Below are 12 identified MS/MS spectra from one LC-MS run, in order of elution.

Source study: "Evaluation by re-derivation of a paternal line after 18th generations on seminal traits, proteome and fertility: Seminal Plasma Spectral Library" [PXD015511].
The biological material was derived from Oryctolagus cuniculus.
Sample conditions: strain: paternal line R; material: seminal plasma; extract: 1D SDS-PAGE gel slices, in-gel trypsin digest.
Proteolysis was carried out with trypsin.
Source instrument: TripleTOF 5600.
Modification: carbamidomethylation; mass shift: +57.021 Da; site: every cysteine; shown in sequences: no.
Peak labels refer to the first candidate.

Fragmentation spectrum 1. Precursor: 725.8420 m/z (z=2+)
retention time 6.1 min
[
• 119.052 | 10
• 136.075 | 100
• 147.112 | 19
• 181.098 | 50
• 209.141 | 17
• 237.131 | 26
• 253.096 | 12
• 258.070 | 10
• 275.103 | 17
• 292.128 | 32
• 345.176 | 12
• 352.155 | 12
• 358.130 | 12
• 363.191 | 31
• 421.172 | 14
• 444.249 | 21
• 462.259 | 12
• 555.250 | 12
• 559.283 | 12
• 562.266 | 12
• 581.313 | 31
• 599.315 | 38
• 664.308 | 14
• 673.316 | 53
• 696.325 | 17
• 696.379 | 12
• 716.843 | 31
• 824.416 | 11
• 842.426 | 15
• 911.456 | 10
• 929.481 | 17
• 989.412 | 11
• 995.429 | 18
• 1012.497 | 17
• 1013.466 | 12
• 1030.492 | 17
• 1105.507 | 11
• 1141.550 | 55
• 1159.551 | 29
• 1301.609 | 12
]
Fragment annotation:
136.075,immonium Y
1141.550,y10-H2O
599.315,y5
292.128,b2
581.313,y5-H2O
716.843,p-H2O++
363.191,y3
1159.551,y10
444.249,y4-H2O
147.112,y1
696.325,y6-H2O
275.103,b2-NH3
929.481,y8
1012.497,y9-H2O
842.426,y7
421.172,b3
253.096,int DH
345.176,y3-H2O
462.259,y4
824.416,y7-H2O
911.456,y8-H2O
Possible sequences: {"YQETSKDHVSEK": "secure"}
Modified residues: none; Bonds covered: 8 of 11; Protein: Uncharacterized protein (U3KPB9); Position in protein: 591-602

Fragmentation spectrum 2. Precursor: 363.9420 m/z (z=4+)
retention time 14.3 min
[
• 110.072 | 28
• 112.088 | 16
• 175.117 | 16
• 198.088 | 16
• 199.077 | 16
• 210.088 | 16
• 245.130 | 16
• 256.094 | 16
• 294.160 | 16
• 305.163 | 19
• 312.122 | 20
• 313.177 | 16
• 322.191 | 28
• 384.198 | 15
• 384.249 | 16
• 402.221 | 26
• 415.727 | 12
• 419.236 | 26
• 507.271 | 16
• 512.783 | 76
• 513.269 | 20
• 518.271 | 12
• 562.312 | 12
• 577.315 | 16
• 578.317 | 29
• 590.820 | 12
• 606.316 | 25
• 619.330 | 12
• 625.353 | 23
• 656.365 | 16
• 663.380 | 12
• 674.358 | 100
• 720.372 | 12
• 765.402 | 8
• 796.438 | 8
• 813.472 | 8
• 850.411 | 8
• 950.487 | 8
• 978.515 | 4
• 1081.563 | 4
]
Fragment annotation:
674.358,y6
512.783,y9++
322.191,y2
110.072,immonium H
402.221,y3-NH3
419.236,y3
305.163,y2-NH3
175.117,y1
256.094,b3-NH3
112.088,immonium R-NH3
198.088,b2-H2O
245.130,int PF
577.315,y5
562.312,y10++
590.820,y11++
619.330,y12++
950.487,y8-NH3
Possible sequences: {"QSGGVGHRPSAPFR": "secure"}
Modified residues: none; Bonds covered: 9 of 13; Protein: G protein-coupled receptor class C group 5 member B (GPRC5B, A0A5F9DBK4); Position in protein: 391-404

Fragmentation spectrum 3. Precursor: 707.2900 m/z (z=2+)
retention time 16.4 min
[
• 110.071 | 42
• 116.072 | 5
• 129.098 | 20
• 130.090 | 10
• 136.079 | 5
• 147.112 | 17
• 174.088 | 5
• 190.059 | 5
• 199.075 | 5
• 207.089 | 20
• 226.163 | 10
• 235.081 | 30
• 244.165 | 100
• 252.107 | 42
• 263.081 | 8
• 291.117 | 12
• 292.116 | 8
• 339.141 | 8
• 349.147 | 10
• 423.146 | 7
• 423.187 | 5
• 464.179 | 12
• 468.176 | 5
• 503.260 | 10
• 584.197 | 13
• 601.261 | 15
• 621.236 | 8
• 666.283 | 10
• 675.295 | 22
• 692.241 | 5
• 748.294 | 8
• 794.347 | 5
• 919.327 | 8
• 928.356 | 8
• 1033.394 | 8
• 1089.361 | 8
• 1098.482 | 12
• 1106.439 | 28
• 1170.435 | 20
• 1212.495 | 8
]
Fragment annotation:
244.165,y2
110.071,immonium H
252.107,b2
235.081,b2-NH3
1170.435,b10
147.112,y1
464.179,int NSFD
349.147,int NSF
928.356,y8
339.141,b3
423.146,int YSGD
Possible sequences: {"HNSFDM[Oxidation]YSGDPK": "probable"}
Modified residues: oxidation on M6; Bonds covered: 5 of 11; Protein: FAM3 metabolism regulating signaling molecule D (FAM3D, G1SI97); Position in protein: 115-126

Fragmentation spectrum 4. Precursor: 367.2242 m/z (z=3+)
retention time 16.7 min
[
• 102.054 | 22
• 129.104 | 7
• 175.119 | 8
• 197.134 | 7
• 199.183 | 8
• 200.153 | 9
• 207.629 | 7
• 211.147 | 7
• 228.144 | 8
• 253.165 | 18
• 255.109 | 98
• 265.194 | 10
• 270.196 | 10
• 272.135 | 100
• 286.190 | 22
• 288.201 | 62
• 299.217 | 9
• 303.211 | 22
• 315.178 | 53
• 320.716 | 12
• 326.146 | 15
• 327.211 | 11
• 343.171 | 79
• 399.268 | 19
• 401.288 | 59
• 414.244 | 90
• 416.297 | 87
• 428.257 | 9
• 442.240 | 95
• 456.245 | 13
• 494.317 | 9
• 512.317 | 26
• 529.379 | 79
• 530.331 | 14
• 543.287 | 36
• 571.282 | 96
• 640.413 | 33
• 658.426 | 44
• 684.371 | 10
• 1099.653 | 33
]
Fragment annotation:
272.135,b2
255.109,b2-NH3
571.282,b5
442.240,b4
414.244,a4
416.297,y3
529.379,y4
343.171,b3
315.178,a3
658.426,y5
543.287,a5
1099.653,p
640.413,y5-H2O
512.317,int ELLR
102.054,immonium E
286.190,y2-NH3
303.211,y2
399.268,y3-NH3
326.146,b3-NH3
320.716,y5-H2O++
327.211,int RAV
265.194,y4++
684.371,b6
228.144,int RA
129.104,y1-H2O
Possible sequences: {"DRAVELLRK": "secure"}
Modified residues: none; Bonds covered: 6 of 8; Protein: Proteasome subunit beta (PSMB2, G1T4X8); Position in protein: 154-162

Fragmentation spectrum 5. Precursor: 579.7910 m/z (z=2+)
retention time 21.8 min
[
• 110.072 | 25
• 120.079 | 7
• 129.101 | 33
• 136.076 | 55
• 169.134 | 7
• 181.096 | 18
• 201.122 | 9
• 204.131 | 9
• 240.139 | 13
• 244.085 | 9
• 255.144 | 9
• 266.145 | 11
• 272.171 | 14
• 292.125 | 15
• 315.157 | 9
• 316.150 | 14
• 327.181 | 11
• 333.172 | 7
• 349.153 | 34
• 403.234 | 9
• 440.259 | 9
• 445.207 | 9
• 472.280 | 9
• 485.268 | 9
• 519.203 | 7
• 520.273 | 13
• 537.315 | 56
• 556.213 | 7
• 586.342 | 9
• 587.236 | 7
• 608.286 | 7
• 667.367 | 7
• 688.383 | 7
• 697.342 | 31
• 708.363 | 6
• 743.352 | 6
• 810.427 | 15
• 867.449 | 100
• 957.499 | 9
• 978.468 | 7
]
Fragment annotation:
867.449,y8
537.315,y5
136.076,immonium Y
349.153,b3
697.342,y6
292.125,b2
810.427,y7
272.171,y2
440.259,y4
255.144,y2-NH3
445.207,b4-NH3
978.468,y9-NH3
Possible sequences: {"YQGLCPPAPR": "secure"}
Modified residues: only the fixed ones; Bonds covered: 6 of 9; Protein: Angiotensin-converting enzyme (ACE, P12822); Position in protein: 1101-1110

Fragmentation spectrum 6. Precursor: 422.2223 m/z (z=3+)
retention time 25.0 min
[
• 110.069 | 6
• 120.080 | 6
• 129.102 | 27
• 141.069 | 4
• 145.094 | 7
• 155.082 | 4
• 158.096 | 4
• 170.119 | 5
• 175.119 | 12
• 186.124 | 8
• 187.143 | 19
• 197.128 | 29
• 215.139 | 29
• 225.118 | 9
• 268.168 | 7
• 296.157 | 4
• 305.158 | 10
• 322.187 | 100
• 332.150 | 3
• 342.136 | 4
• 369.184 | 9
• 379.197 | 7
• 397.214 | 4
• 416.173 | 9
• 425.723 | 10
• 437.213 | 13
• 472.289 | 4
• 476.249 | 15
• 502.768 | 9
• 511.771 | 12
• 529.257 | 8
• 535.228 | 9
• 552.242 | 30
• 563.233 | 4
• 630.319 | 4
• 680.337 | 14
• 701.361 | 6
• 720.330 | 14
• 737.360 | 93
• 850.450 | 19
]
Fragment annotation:
322.187,y2
737.360,y6
552.242,y4
215.139,a2
850.450,y7
476.249,y8++
720.330,y6-NH3
680.337,y5
437.213,y3
511.771,y9++
175.119,y1
425.723,y7++
305.158,y2-NH3
369.184,y6++
502.768,y9-H2O++
186.124,int GK
120.080,immonium F
296.157,b3-H2O
397.214,b4-H2O
Possible sequences: {"ELATLGKDDFR": "secure"}
Modified residues: none; Bonds covered: 9 of 10; Protein: Vitamin D-binding protein (GC, A0A5F9DQ51); Position in protein: 60-70

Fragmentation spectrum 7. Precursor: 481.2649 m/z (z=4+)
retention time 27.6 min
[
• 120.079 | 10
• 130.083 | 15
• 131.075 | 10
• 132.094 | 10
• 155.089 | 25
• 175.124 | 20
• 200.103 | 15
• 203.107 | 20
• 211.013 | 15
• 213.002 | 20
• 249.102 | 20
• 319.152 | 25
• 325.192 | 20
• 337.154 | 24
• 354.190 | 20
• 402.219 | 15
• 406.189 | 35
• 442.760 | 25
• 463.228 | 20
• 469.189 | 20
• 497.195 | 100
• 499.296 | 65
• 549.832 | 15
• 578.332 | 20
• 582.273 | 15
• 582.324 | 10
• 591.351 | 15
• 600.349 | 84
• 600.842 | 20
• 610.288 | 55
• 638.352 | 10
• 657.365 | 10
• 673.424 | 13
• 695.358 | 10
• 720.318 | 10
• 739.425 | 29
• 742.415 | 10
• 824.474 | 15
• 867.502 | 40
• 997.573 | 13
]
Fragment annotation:
497.195,b4
600.349,y11++
499.296,y5
610.288,b5
739.425,y7-NH3
319.152,b3-H2O
442.760,y8++
249.102,b4++
463.228,b8++
200.103,int QA
549.832,y10++
591.351,y11-H2O++
997.573,y9
Possible sequences: {"HQACLITTLQTRPGAVR": "probable"}
Modified residues: only the fixed ones; Bonds covered: 7 of 16; Protein: Carboxylesterase type B domain-containing protein (G1SIU8); Position in protein: 270-286

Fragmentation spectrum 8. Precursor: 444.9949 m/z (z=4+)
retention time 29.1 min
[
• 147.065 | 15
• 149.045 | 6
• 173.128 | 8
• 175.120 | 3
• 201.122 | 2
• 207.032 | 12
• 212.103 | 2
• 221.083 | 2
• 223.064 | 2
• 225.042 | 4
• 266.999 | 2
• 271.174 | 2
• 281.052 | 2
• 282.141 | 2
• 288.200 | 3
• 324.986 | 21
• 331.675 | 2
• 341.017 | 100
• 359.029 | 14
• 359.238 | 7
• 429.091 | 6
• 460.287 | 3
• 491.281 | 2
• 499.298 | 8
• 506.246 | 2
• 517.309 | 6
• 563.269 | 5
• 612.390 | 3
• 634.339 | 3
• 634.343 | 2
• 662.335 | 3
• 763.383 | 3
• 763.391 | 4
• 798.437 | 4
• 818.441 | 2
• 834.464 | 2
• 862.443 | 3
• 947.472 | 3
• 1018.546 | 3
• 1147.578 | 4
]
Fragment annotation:
173.128,a2
499.298,y5-H2O
359.238,y3
517.309,y5
1147.578,b11
798.437,y8-H2O
460.287,y4
763.383,b7
175.120,y1
862.443,b8
288.200,y2
1018.546,b10
612.390,y6-H2O
201.122,b2
271.174,y2-NH3
506.246,int PHRD
Possible sequences: {"SLGPHRDVVGELGTAIR": "probable"}
Modified residues: none; Bonds covered: 10 of 16; Protein: alpha-L-fucosidase (FUCA1, A0A5F9C906); Position in protein: 143-159

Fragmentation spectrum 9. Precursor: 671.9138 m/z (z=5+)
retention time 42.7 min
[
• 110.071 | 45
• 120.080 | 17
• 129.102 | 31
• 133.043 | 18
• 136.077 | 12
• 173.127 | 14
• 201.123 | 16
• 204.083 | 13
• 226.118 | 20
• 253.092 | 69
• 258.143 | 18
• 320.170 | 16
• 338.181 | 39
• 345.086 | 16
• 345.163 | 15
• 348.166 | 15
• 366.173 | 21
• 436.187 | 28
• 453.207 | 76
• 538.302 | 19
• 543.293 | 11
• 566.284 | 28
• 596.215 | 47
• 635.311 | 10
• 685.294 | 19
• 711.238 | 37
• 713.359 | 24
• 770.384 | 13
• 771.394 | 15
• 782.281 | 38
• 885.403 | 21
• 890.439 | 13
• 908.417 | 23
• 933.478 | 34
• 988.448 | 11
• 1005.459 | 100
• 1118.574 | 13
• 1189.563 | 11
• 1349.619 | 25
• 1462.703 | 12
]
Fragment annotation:
453.207,b4
253.092,int HD
596.215,y4
110.071,immonium H
338.181,b3
782.281,y6
711.238,y5
129.102,y1-H2O
436.187,y3
566.284,b5
713.359,b6
885.403,b8
366.173,int LHD
133.043,immonium C(cam)
258.143,y2-H2O
120.080,immonium F
201.123,b2
320.170,b3-H2O
173.127,a2
770.384,b7
136.077,immonium Y
635.311,b11-NH3++
Possible sequences: {"SLHDIFGDKICALPSLRDTYGDVADCCEK": "probable"}
Modified residues: only the fixed ones; Bonds covered: 11 of 28; Protein: Albumin (ALB, P49065); Position in protein: 89-117

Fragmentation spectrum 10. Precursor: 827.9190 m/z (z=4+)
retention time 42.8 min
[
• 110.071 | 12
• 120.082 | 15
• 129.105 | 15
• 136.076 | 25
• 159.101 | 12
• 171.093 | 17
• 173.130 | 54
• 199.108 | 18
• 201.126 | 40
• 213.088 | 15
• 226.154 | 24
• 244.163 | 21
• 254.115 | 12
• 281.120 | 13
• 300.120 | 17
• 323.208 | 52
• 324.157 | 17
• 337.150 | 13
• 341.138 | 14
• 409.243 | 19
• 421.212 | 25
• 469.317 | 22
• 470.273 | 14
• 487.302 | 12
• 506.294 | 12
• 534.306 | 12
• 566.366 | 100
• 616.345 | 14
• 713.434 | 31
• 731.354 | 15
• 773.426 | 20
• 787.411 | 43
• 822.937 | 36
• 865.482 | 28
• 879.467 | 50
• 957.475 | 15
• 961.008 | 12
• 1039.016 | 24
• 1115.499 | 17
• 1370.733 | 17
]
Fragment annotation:
879.467,b15++
787.411,b13++
822.937,b14++
136.076,immonium Y
421.212,b3
1039.016,b18-H2O++
957.475,y8
731.354,y6
120.082,immonium F
470.273,y4-NH3
616.345,y5
534.306,b4
961.008,b16++
487.302,y4
Possible sequences: {"YTRIPSRQPTPFEALYSSVSAEPDELQAR": "probable"}
Modified residues: none; Bonds covered: 10 of 28; Protein: CUB domain-containing protein (LOC103351441, A0A5F9C668); Position in protein: 54-82

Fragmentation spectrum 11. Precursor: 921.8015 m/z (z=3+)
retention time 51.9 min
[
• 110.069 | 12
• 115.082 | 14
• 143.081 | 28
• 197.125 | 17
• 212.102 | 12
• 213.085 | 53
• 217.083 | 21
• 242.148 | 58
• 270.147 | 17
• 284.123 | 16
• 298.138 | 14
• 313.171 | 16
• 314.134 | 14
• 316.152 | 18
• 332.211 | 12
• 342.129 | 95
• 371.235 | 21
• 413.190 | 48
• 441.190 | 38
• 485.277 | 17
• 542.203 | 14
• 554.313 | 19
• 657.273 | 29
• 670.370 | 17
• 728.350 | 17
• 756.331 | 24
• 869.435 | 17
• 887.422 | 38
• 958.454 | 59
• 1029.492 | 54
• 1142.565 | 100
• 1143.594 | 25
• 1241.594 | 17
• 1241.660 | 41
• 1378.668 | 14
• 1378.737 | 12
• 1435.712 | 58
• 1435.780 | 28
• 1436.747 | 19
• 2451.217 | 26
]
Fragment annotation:
1142.565,y11
342.129,int PDE
958.454,y9
242.148,b3
1435.712,y14
1029.492,y10
213.085,int PD
1241.660,y12
887.422,y8
657.273,int PDEVSE
143.081,b2
2451.217,y23
217.083,int SE
371.235,y3
316.152,int EVS
485.277,y4
670.370,y6
284.123,int APD
298.138,int EVS-H2O
212.102,int NP
110.069,immonium H
Possible sequences: {"AAVAPDEVSEVIFGHVLAAGCGQNPVR": "probable"}
Modified residues: only the fixed ones; Bonds covered: 12 of 26; Protein: Acetyl-CoA acetyltransferase 2 (ACAT2, G1T671); Position in protein: 45-71

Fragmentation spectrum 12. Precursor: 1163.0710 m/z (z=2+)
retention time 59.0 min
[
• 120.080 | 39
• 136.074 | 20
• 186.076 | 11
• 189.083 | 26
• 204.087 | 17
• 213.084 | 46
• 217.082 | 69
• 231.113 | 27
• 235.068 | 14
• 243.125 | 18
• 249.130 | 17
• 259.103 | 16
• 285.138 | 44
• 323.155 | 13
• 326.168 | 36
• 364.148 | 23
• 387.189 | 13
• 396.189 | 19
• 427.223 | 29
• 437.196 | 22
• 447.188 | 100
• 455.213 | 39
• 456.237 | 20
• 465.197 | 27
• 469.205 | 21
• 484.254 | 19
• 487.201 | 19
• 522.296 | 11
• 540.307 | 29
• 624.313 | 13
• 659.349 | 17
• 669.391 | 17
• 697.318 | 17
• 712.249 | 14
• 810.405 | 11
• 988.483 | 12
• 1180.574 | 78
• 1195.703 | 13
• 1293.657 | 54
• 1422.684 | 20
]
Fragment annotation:
447.188,b4-H2O
1180.574,y10
217.082,b2
1293.657,y11
213.084,int PD
120.080,immonium F
455.213,int PDLE
326.168,int IPD
465.197,b4
189.083,a2
364.148,b3
1422.684,y12
136.074,immonium Y
484.254,int LPSW
697.318,y6
810.405,y7
Possible sequences: {"SEFTIPDLELPSWLSTGNYR": "probable"}
Modified residues: none; Bonds covered: 8 of 19; Protein: MD-2-related lipid-recognition domain-containing protein (GM2A, G1TAB2); Position in protein: 150-169